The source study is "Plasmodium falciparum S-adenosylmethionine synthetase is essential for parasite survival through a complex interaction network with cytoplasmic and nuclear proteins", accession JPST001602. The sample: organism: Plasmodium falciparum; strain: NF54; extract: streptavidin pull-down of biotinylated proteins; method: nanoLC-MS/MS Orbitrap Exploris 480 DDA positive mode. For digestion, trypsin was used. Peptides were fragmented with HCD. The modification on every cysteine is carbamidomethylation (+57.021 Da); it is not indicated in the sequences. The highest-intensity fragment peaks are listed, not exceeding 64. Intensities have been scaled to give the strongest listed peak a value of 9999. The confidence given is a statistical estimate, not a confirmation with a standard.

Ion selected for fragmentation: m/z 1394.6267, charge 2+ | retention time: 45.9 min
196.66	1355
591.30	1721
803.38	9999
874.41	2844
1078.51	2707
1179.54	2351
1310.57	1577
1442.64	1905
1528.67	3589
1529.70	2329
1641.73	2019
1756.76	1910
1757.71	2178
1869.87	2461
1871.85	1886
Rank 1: GDQDATMSILDISMMTGFAPDTDDLK
Match confidence: 0.90
Other possibilities: n/a
Chemical formula: C116H186N28O45S3
Mass error: +3.6 ppm
Bond coverage: 10 of 25
Observed mass: 2787.239 Da
Fragment ions: 591.30 y5; 803.38 y7; 874.41 y8; 1078.51 y10; 1179.54 y11; 1310.57 y12; 1528.67 y14; 1641.73 y15; 1756.76 y16; 1869.87 y17